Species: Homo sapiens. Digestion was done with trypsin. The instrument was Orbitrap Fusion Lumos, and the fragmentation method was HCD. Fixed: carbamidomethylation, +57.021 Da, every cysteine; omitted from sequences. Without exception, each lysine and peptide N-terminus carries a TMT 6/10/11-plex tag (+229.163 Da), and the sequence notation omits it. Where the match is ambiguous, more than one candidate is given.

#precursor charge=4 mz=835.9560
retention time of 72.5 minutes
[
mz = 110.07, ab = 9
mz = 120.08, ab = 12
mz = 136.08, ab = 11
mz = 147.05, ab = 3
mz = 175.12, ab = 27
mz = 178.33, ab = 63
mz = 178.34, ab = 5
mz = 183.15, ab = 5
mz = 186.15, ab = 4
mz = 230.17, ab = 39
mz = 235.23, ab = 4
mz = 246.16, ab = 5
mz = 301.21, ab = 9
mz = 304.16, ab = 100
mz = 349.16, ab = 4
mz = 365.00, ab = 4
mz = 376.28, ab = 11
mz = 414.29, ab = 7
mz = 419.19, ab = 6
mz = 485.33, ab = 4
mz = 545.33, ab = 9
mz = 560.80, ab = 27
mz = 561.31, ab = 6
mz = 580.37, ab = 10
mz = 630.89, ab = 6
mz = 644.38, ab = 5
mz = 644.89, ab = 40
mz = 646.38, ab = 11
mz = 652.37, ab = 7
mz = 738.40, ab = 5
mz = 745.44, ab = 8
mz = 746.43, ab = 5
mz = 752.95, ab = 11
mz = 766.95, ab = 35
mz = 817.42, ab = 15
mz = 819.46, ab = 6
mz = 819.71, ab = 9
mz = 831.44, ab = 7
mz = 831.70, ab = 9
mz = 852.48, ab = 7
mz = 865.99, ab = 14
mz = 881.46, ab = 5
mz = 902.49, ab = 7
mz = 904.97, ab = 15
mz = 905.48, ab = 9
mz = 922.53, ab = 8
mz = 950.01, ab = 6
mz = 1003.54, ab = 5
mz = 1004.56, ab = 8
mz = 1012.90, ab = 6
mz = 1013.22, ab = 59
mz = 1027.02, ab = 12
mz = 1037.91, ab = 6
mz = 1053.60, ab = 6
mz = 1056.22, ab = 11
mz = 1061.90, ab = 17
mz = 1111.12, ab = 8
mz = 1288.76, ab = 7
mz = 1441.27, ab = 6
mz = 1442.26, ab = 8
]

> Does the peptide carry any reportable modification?
Yep: deamidation on N21.

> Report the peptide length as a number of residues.
23 amino acid residues.

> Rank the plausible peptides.
ALMTVGKEPFPTIYVDSQKEN(+0.98)ER [0.99]

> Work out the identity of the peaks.
120.08 F immonium; 136.08 Y immonium; 175.12 y1; 230.17 tag ion; 301.21 b1; 304.16 y2; 414.29 b2; 419.19 y3; 545.33 b3; 560.80 y7 2+; 580.37 b7 2+; 644.89 b8 2+; 646.38 b4; 745.44 b5; 766.95 b10 2+; 831.44 prec-H2O 4+; 831.70 prec-NH3 4+; 865.99 b12 2+; 904.97 y13 2+; 905.48 y5; 922.53 b13 2+; 1013.22 b21 3+; 1027.02 y15 2+; 1053.60 b15 2+; 1111.12 b16 2+; 1288.76 b8